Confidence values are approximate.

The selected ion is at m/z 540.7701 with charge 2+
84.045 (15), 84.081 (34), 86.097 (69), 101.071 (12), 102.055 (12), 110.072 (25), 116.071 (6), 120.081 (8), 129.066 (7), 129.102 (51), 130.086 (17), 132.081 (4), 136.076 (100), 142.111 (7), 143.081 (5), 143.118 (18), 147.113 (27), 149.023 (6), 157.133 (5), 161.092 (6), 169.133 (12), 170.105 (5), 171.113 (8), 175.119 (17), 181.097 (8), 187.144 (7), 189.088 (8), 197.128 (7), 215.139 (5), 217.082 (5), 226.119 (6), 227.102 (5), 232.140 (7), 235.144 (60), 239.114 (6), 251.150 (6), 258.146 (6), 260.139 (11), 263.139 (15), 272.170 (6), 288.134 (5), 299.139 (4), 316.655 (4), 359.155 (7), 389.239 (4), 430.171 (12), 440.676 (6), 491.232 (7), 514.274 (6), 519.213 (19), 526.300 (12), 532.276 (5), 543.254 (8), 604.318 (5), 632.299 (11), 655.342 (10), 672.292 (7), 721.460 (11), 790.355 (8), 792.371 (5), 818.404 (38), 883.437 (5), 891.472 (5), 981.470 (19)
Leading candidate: VYYEHLEK
Match probability: 99%
PTMs: none
Calculated monoisotopic mass: 1079.5288 Da
Matched intensity: 63%
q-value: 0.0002
Protein: Small subunit processome component 20 homolog (UTP20, O75691)
Measured neutral mass: 1079.526 Da
Order not fixed by the main ion series: L6-E7
Interpreted peaks:
- y1, 147.11
- y3, 389.24
- y4, 526.30
- y5, 655.34
- y6, 818.40
- y7, 981.47
- y7(2+), 491.23
- b2, 263.14
- y1-H2O, 129.10
- y1-NH3, 130.09
- y2-H2O, 258.15
- a2, 235.14
- internal HL, 251.15
- internal YEH, 430.17
- internal YEHL, 543.25
- Imm-E-H2O, 84.05
- Imm-K-NH3, 84.08
- Imm-L/I, 86.10
- Imm-E, 102.06
- Imm-H, 110.07
- Imm-Y, 136.08

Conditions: Species in the dataset: Homo sapiens and Mus musculus. enzyme=trypsin. Acquired on Q Exactive.